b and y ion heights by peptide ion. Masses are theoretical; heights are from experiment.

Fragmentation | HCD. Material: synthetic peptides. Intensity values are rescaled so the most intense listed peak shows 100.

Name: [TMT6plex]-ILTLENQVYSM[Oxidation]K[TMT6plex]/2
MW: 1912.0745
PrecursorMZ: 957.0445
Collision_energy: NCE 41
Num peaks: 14
343.254 100 b1
376.276 38 y1
456.338 65 b2
523.311 2 y2
557.386 69 b3
610.343 4 y3
670.470 31 b4
773.406 3 y4
799.513 39 b5
913.556 25 b6
1041.614 32 b7
1140.683 14 b8
1303.746 5 b9
1390.778 2 b10

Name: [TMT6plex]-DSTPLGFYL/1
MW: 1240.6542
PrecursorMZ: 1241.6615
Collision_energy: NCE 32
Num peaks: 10
295.165 7 y2
345.197 20 b1
432.229 26 b2
533.277 100 b3
630.330 5 b4
709.392 26 y6
743.414 49 b5
800.435 69 b6
947.504 76 b7
1110.567 39 b8

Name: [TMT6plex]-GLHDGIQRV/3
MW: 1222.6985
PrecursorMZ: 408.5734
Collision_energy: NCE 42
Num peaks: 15
118.086 2 y1
269.171 14 b3++
274.187 4 y2
287.192 94 b1
326.684 15 b4++
355.195 10 b5++
400.276 100 b2
402.246 10 y3
412.722 1 y7++
515.330 2 y4
537.335 3 b3
572.352 18 y5
652.362 2 b4
687.378 7 y6
709.383 1 b5

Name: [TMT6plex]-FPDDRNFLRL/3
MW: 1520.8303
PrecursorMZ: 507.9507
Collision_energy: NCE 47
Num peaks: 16
132.102 5 y1
288.203 27 y2
377.239 100 b1
401.287 11 y3
409.753 11 y6++
430.727 17 b5++
467.267 11 y7++
474.291 3 b2
487.748 17 b6++
548.355 12 y4
561.282 3 b7++
573.307 2 y9++
589.318 43 b3
617.825 1 b8++
662.398 14 y5
704.345 11 b4

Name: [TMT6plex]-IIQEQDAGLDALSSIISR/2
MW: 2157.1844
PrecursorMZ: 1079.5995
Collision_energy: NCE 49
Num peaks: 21
175.119 36 y1
262.151 12 y2
343.254 100 b1
375.235 7 y3
456.338 50 b2
488.319 5 y4
575.351 5 y5
584.397 30 b3
662.383 4 y6
713.440 20 b4
775.467 2 y7
841.498 6 b5
846.504 27 y8
956.525 18 b6
961.531 3 y9
1027.562 6 b7
1084.584 13 b8
1131.637 2 y11
1202.674 7 y12
1312.695 4 b10
1317.701 1 y13

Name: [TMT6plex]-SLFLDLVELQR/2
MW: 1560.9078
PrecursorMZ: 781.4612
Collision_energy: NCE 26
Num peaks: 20
175.119 38 y1
303.178 6 y2
317.202 27 b1
416.262 43 y3
430.286 32 b2
545.304 9 y4
577.355 25 b3
644.373 6 y5
690.439 16 b4
757.457 100 y6
805.466 100 b5
872.484 15 y7
918.550 16 b6
985.568 13 y8
1017.618 16 b7
1132.636 18 y9
1146.661 29 b8
1245.720 11 y10
1259.745 7 b9
1387.803 9 b10

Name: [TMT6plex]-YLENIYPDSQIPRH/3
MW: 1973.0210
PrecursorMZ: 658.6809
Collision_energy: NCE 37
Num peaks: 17
156.077 7 y1
312.178 2 y2
393.234 9 b1
409.231 20 y3
475.246 8 y8++
506.318 13 b2
522.315 6 y4
556.778 2 y9++
635.360 25 b3
650.373 4 y5
737.405 27 y6
749.403 100 b4
852.432 11 y7
862.487 37 b5
949.485 51 y8
1025.551 6 b6
1112.548 4 y9

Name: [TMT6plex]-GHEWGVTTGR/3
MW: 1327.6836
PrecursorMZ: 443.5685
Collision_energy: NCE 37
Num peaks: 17
175.119 19 y1
212.629 27 b2++
232.140 8 y2
277.150 18 b3++
287.192 30 b1
333.188 17 y3
370.190 8 b4++
398.701 50 b5++
424.251 100 b2
434.236 66 y4
533.304 22 y5
553.293 65 b3
590.326 96 y6
739.372 4 b4
776.405 21 y7
796.394 8 b5
905.448 3 y8

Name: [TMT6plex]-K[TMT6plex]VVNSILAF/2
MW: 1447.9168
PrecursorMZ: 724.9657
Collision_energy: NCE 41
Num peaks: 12
166.086 9 y1
237.123 5 y2
450.308 55 b4++
493.824 100 b5++
550.366 24 b6++
587.428 11 b1
606.908 8 b7++
686.497 6 b2
785.565 6 b3
899.608 13 b4
986.640 15 b5
1099.724 4 b6

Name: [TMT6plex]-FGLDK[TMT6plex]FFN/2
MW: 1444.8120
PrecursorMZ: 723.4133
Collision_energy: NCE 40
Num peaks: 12
280.129 4 y2
377.239 41 b1
434.260 34 b2
510.318 24 b5++
547.344 19 b3
583.852 25 b6++
657.387 16 b7++
662.371 100 b4
784.456 26 y4
899.482 8 y5
1012.567 8 y6
1069.588 9 y7

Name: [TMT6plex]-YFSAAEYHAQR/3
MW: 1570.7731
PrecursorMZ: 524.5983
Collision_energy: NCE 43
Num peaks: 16
175.119 100 y1
256.140 49 y4++
303.178 13 y2
337.672 5 y5++
374.215 90 y3
393.234 76 b1
511.274 60 y4
540.302 58 b2
627.334 88 b3
674.337 33 y5
698.371 76 b4
769.408 42 b5
803.379 10 y6
874.417 8 y7
898.451 29 b6
945.454 3 y8

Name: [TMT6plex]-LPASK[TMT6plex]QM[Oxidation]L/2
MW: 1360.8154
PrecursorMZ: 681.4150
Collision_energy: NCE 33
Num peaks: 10
343.254 100 b1
440.307 2 b2
510.291 17 y7++
511.344 2 b3
542.350 9 b6++
598.376 2 b4
615.868 7 b7++
764.454 1 y4
851.486 2 y5
1019.576 31 y7

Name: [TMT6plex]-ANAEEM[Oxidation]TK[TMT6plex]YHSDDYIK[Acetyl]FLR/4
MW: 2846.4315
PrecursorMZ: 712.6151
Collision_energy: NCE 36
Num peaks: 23
175.119 71 y1
288.203 12 y2
301.207 17 b1
415.250 35 b2
435.271 39 y3
486.287 73 b3
550.617 12 b10+++
605.377 99 y4
615.330 99 b4
617.970 9 b12+++
656.312 58 b13+++
668.338 22 y10++
675.360 64 b8++
710.667 14 b14+++
718.461 62 y5
744.373 69 b5
756.892 45 b9++
881.524 85 y6
996.551 61 y7
1111.578 62 y8
1181.583 13 y16++
1198.610 100 y9
1335.669 20 y10